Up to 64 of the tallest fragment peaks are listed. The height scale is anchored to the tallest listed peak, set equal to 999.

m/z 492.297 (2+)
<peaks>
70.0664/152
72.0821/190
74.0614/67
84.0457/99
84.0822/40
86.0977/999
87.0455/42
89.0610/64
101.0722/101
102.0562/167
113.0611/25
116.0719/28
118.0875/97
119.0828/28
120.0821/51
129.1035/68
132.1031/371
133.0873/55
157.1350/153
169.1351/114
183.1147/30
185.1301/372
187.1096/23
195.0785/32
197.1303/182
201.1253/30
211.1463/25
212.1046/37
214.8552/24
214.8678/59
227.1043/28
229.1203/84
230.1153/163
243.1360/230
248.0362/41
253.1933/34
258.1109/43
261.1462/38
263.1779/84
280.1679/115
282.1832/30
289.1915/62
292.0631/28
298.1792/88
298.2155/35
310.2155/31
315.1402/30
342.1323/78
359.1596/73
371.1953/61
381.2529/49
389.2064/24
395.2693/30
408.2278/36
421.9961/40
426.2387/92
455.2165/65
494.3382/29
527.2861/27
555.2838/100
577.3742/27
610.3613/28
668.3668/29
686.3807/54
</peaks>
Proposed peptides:
1. IAIPVTQEL - very high, 99%
Share of listed intensity explained: 77%
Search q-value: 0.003
Species: Homo sapiens
Precursor neutral mass: 982.579 Da
Assignments: 70.0664 (imm. P), 72.0821 (imm. V), 74.0614 (imm. T), 84.0457 (imm. E-H2O), 86.0977 (imm. L/I), 101.0722 (imm. Q), 102.0562 (imm. E), 132.1031 (y1), 157.1350 (a2), 169.1351 (internal-PV-CO), 183.1147 (internal-VT-H2O), 185.1301 (b2), 197.1303 (internal-PV), 201.1253 (internal-VT), 211.1463 (internal-IP), 212.1046 (internal-TQ-H2O), 230.1153 (internal-TQ), 243.1360 (y2-H2O), 258.1109 (internal-QE), 261.1462 (y2), 280.1679 (internal-PVT-H2O), 282.1832 (internal-AIP), 298.1792 (internal-PVT), 298.2155 (b3), 310.2155 (internal-IPV), 359.1596 (internal-TQE), 371.1953 (y3-H2O), 381.2529 (internal-AIPV), 389.2064 (y3), 395.2693 (b4), 426.2387 (internal-PVTQ), 494.3382 (b5), 555.2838 (internal-PVTQE), 577.3742 (b6-H2O), 668.3668 (y6-H2O), 686.3807 (y6)

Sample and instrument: Sample origin: Homo sapiens. The experiment did not involve protease digestion of the sample. Note that the data were acquired on Q Exactive HF with HCD fragmentation.